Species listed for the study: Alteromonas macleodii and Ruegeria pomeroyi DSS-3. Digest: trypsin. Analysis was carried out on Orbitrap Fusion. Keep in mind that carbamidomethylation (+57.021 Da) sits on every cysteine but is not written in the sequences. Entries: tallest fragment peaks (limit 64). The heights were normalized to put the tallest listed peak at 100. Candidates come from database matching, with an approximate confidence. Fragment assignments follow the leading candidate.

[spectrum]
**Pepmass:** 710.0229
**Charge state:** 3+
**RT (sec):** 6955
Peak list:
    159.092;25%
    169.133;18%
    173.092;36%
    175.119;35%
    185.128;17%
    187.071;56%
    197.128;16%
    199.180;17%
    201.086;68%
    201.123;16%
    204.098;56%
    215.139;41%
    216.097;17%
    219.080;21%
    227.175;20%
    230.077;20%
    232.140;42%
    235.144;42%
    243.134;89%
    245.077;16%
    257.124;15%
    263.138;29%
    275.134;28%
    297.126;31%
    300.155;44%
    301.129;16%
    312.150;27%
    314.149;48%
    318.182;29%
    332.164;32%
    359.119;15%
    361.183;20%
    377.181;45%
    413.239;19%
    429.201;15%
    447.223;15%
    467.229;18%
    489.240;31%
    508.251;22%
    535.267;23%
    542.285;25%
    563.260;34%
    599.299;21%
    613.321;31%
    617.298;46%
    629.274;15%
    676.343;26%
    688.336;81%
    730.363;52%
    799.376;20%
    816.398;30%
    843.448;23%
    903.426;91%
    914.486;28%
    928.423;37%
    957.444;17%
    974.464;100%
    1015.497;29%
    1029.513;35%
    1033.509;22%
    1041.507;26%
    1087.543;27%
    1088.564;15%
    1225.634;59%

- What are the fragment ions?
  y1: 175.119
y2: 232.140
y3: 361.183
y4: 489.240
y5: 617.298
y6: 688.336
y7: 816.398
y8: 903.426
y9: 974.464
y10: 1087.543
b2: 201.086
b6: 629.274
b8: 799.376
b9: 928.423
b10: 1041.507
b12: 1225.634
y9-NH3: 957.444
y10-H2O++: 535.267
a2: 173.092
internal LEG: 300.155
internal LGEL: 413.239

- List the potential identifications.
  AELEGELGELIASQAQQEGR (near certain, 99%)
Another precursor seems to contribute: MSILVNDEPVDALSTMVHR [z=3] - b2 219.080, b3 332.164, y4 542.285, y6 730.363, y7 843.448, y8 914.486, y9 1029.513